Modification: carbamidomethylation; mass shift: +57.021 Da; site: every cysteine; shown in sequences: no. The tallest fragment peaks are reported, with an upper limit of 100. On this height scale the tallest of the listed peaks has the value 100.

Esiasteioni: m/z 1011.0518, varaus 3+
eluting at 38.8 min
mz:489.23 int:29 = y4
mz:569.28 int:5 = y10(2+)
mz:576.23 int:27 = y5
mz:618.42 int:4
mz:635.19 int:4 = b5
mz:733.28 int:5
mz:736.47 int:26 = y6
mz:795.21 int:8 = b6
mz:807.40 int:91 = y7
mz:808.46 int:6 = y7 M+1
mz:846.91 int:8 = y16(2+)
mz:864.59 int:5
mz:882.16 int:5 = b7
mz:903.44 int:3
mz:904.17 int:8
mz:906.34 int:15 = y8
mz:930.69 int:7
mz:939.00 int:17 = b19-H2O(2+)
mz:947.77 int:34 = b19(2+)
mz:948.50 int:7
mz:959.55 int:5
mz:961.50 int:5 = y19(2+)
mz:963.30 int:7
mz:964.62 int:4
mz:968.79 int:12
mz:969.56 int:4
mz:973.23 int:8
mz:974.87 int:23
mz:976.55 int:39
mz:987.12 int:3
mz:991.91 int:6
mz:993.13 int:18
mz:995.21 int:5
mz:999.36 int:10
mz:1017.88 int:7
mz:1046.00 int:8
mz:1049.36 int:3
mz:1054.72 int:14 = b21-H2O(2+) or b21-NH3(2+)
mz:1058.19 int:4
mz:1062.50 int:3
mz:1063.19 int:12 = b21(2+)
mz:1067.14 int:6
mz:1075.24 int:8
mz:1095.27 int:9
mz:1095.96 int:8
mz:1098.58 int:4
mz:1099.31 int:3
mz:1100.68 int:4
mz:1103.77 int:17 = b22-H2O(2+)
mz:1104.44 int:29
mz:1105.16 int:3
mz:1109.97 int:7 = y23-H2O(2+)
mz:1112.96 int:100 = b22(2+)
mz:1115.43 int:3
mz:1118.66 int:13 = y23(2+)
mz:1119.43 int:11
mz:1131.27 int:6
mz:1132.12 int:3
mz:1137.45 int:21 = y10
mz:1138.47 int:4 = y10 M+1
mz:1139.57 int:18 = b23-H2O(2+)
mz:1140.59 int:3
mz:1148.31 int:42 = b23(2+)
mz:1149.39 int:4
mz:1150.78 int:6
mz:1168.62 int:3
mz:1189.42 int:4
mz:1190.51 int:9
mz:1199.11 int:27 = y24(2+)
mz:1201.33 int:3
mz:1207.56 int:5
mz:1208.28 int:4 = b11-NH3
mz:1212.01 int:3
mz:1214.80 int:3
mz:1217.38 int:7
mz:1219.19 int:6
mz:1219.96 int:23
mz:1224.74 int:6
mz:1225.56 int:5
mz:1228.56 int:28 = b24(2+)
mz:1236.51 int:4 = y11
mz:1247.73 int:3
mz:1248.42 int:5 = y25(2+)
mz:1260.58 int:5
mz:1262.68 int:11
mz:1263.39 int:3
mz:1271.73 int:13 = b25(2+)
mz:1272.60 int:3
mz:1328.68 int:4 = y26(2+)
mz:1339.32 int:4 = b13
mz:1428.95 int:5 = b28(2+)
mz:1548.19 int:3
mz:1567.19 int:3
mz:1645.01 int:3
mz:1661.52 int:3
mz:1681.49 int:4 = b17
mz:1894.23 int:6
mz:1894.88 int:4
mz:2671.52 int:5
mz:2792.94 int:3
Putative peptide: QCSCVCSGGNN(+0.98)GGGGNNNVCAVACSPGCR
Chance of being right: 0.85
Other contenders: QCSCVCSGGNNGGGGNN(+0.98)NVCAVACSPGCR 0.05
Modified residues: deamidation on N11; Chemical formula: C110H179N43O46S6; Calculated mass: 3030.1314 Da; Matched intensity: 58%; Backbone bonds with an ion: 16 of 28; Neutral mass: 3030.134 Da

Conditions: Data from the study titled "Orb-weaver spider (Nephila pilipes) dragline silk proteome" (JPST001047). Sample species: Nephila pilipes. The sample: material: dragline silk. Digestion: trypsin. Instrument = LTQ Orbitrap. Expect fragment mass errors of up to 0.5 m/z.